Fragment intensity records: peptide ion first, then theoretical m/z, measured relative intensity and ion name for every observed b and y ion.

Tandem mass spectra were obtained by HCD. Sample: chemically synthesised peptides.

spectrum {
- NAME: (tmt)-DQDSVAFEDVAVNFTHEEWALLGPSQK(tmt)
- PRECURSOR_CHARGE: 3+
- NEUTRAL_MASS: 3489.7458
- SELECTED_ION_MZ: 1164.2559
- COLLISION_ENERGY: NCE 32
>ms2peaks
345.197 : 8 = b1
376.276 : 15 = y1
473.256 : 2 = b2
504.334 : 6 = y2
588.283 : 23 = b3
591.366 : 2 = y3
675.315 : 4 = b4
688.419 : 37 = y4
745.441 : 100 = y5
774.383 : 13 = b5
812.438 : 6 = y12++
845.420 : 17 = b6
858.525 : 40 = y6
971.609 : 23 = y7
992.489 : 6 = b7
993.518 : 8 = y15++
1002.979 : 8 = b16++
1042.646 : 23 = y8
1067.500 : 21 = b17++
1078.571 : 2 = y17++
1121.531 : 8 = b8
1128.105 : 4 = y18++
1132.021 : 29 = b18++
1225.061 : 10 = b19++
1228.725 : 13 = y9
1236.558 : 19 = b9
1260.579 : 21 = b20++
1317.121 : 13 = b21++
1335.627 : 8 = b10
1357.768 : 8 = y10
1373.664 : 10 = b22++
1402.174 : 4 = b23++
1406.664 : 8 = b11
1486.810 : 6 = y11
1505.732 : 6 = b12
1724.917 : 2 = y13
}

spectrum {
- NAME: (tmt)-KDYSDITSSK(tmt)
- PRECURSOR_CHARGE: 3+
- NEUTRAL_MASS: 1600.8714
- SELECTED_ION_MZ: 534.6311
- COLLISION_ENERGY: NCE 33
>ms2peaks
318.681 : 2 = b3++
362.197 : 4 = b4++
376.276 : 28 = y1
419.711 : 5 = b5++
463.308 : 41 = y2
473.292 : 39 = b2
526.777 : 9 = b7++
550.340 : 74 = y3
636.355 : 13 = b3
651.387 : 74 = y4
723.387 : 9 = b4
764.472 : 4 = y5
838.414 : 100 = b5
879.498 : 2 = y6
951.498 : 7 = b6
}

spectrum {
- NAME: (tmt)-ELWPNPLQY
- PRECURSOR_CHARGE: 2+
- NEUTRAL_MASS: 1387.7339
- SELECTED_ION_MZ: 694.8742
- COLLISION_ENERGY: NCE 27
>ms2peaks
182.081 : 1 = y1
310.140 : 13 = y2
359.213 : 2 = b1
472.297 : 5 = b2
520.277 : 11 = y4
658.376 : 37 = b3
731.372 : 5 = y6
755.429 : 2 = b4
869.472 : 100 = b5
966.525 : 2 = b6
1079.609 : 37 = b7
}

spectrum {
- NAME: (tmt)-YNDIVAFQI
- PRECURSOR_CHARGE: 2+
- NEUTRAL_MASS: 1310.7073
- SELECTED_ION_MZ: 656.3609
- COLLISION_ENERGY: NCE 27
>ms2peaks
132.102 : 2 = y1
260.160 : 22 = y2
407.229 : 8 = y3
478.266 : 2 = y4
622.303 : 12 = b3
735.387 : 31 = b4
834.456 : 52 = b5
905.493 : 100 = b6
1052.561 : 36 = b7
1180.620 : 4 = b8
}

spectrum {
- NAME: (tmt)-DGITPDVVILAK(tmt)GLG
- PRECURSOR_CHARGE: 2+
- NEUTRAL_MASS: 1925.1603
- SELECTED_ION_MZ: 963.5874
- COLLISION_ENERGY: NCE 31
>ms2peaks
345.197 : 36 = b1
402.219 : 19 = b2
515.303 : 70 = b3
603.403 : 30 = y4
616.350 : 100 = b4
674.440 : 29 = y5
787.524 : 27 = y6
828.430 : 46 = b6
841.019 : 66 = b12++
869.529 : 31 = b13++
900.608 : 22 = y7
926.071 : 59 = b14++
927.498 : 19 = b7
999.676 : 17 = y8
1026.567 : 21 = b8
1098.745 : 24 = y9
1139.651 : 15 = b9
1213.772 : 2 = y10
1252.735 : 12 = b10
1310.824 : 49 = y11
1323.772 : 8 = b11
1411.872 : 22 = y12
1524.956 : 2 = y13
1581.978 : 7 = y14
}

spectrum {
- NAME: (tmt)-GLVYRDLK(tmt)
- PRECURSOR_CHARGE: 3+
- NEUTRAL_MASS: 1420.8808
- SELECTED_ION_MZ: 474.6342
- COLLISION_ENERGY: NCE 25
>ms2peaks
245.184 : 5 = y2++
376.276 : 75 = y1
400.276 : 24 = b2
409.758 : 46 = b5++
467.271 : 99 = b6++
489.360 : 61 = y2
499.344 : 100 = b3
511.813 : 8 = y6++
523.813 : 19 = b7++
568.355 : 8 = y7++
604.387 : 59 = y3
662.407 : 25 = b4
}

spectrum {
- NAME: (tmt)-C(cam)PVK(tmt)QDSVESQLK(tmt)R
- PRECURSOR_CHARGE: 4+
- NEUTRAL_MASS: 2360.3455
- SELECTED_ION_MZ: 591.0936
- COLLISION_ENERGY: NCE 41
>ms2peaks
175.119 : 69 = y1
266.692 : 2 = y2++
323.234 : 3 = y3++
387.263 : 5 = y4++
390.201 : 100 = b1
430.779 : 69 = y5++
472.294 : 36 = b4++
487.254 : 5 = b2
495.301 : 5 = y6++
532.377 : 3 = y2
536.323 : 14 = b5++
544.835 : 9 = y7++
586.322 : 22 = b3
588.351 : 74 = y8++
592.684 : 7 = y11+++
593.836 : 88 = b6++
625.707 : 5 = y12+++
637.352 : 55 = b7++
645.461 : 3 = y3
645.864 : 12 = y9++
658.058 : 71 = y13+++
686.887 : 24 = b8++
709.894 : 16 = y10++
729.752 : 26 = b13+++
751.408 : 26 = b9++
794.924 : 10 = b10++
858.953 : 9 = b11++
860.552 : 14 = y5
888.523 : 7 = y11++
915.495 : 3 = b12++
938.057 : 3 = y12++
986.583 : 14 = y13++
989.594 : 14 = y6
1071.639 : 2 = b5
1088.662 : 5 = y7
1175.695 : 14 = y8
1273.698 : 3 = b7
1290.721 : 7 = y9
1418.780 : 7 = y10
}

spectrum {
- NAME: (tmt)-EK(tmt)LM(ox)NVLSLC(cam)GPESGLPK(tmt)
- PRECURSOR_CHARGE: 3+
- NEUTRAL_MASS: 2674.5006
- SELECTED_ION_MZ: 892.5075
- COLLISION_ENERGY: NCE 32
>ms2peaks
237.168 : 1 = y2++
359.213 : 2 = b1
376.276 : 6 = y1
415.281 : 2 = b3++
473.328 : 100 = y2
478.784 : 9 = y7++
488.799 : 2 = b4++
507.295 : 3 = y8++
545.820 : 10 = b5++
586.413 : 7 = y3
587.310 : 5 = y9++
595.354 : 25 = b6++
643.434 : 21 = y4
643.852 : 1 = y10++
651.896 : 31 = b7++
695.412 : 33 = b8++
716.471 : 2 = b2
730.466 : 18 = y5
751.954 : 10 = b9++
829.555 : 2 = b3
831.970 : 14 = b10++
859.509 : 4 = y6
860.481 : 14 = b11++
956.561 : 16 = y7
973.528 : 4 = b13++
1013.583 : 22 = y8
1017.044 : 4 = b14++
1045.555 : 3 = b15++
1102.097 : 4 = b16++
1173.614 : 12 = y9
1189.702 : 2 = b6
1286.698 : 2 = y10
1302.786 : 3 = b7
1373.730 : 5 = y11
1389.818 : 2 = b8
1486.814 : 1 = y12
1502.902 : 1 = b9
}

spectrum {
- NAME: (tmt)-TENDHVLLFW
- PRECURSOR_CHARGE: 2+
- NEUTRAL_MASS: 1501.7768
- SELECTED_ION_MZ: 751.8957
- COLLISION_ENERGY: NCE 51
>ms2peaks
205.097 : 4 = y1
331.218 : 7 = b1
352.166 : 1 = y2
413.698 : 14 = b5++
460.260 : 13 = b2
574.303 : 14 = b3
689.330 : 100 = b4
826.389 : 4 = b5
}

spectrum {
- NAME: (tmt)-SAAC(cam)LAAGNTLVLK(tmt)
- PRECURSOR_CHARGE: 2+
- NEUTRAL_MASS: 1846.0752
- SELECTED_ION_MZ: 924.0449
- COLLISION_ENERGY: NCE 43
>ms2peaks
317.202 : 78 = b1
376.276 : 83 = y1
388.239 : 86 = b2
459.276 : 75 = b3
489.360 : 49 = y2
588.428 : 21 = y3
619.307 : 100 = b4
701.512 : 6 = y4
732.391 : 50 = b5
802.560 : 3 = y5
803.428 : 39 = b6
874.465 : 15 = b7
916.603 : 1 = y6
931.487 : 8 = b8
973.624 : 3 = y7
1044.661 : 2 = y8
1045.530 : 9 = b9
1115.699 : 2 = y9
1146.578 : 4 = b10
1259.661 : 1 = b11
}